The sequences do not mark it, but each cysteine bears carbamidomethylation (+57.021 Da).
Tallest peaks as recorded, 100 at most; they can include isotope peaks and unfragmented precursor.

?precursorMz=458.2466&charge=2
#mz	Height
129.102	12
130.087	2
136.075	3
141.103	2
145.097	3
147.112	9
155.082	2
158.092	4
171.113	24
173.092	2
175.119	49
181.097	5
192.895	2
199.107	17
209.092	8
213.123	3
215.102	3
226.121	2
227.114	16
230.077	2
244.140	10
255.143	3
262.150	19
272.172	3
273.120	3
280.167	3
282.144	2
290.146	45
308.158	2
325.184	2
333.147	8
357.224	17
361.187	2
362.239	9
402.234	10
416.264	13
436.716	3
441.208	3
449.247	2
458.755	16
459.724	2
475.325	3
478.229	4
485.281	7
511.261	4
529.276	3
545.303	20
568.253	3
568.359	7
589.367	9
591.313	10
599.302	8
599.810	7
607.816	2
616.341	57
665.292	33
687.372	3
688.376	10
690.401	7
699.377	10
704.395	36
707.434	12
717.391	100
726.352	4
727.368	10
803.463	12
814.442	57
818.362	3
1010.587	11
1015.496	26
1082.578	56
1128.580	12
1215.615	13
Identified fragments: 145.097 = TA-CO internal, 155.082 = TA-H2O internal, 158.092 = y1-NH3, 171.113 = a2, 173.092 = TA internal, 175.119 = y1, 181.097 = b2-H2O, 199.107 = b2, 282.144 = b3-H2O, 416.264 = y3, 449.247 = precursor-H2O^2, 545.303 = y4, 616.341 = y5, 699.377 = y6-H2O, 717.391 = y6, 814.442 = y7
Top candidate: TPTAEQLR 0.99
Mods: none; Molecular formula: C38H66N12O14; Share of listed intensity explained: 40%; Bond coverage: 6 of 7; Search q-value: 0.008; Neutral mass: 914.479 Da

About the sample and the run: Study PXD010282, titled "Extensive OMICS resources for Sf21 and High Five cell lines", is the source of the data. Organisms in this study: Spodoptera frugiperda and Trichoplusia ni. Sample conditions: strain: High Five; material: cells; extract: tryptic peptides, high pH reversed-phase prefractionated; method: MaxQuant Andromeda peak list, HCD FTMS. Proteolysis was carried out with trypsin. The software merged each recognised isotope cluster into one peak at charge 1.